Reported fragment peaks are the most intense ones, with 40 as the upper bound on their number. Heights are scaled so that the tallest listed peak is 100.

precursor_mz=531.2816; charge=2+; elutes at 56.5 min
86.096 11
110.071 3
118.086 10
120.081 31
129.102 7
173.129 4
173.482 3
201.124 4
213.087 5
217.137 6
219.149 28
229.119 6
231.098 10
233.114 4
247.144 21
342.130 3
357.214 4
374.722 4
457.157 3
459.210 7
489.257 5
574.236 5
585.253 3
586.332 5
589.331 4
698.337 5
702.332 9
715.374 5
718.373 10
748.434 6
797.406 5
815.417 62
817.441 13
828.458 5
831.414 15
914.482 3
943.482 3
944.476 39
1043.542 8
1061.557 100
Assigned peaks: 118.09 y1, 459.21 y4, 574.24 y5, 702.33 y6, 914.48 y8, 247.14 b2, 944.48 b8, 229.12 y2-H2O, 219.15 a2, 1061.56 p, 213.09 DP internal, 342.13 PDE internal, 357.21 IKD internal, 457.16 DPDE internal, 86.10 imm L/I, 120.08 imm F
Proposed peptide: FVIKDPDEV
Certainty: very high, 99%
Mods: none; Chemical formula: C49H76N10O16; Theoretical neutral mass: 1060.5441 Da; Mass error: +4.3 ppm; Intensity explained: 59%; Cleavages seen: 6 of 8

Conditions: Origin (species): Homo sapiens. The sample: run type: fraction series; strain: SK-N-MC expressing HLA-A*02:01; material: cells; health: Ewing sarcoma; treatment: untreated; extract: HLA class I peptides (bb7.2 immunoprecipitation); fraction: 9. The samples were not digested with a protease. Data were collected on Orbitrap Fusion.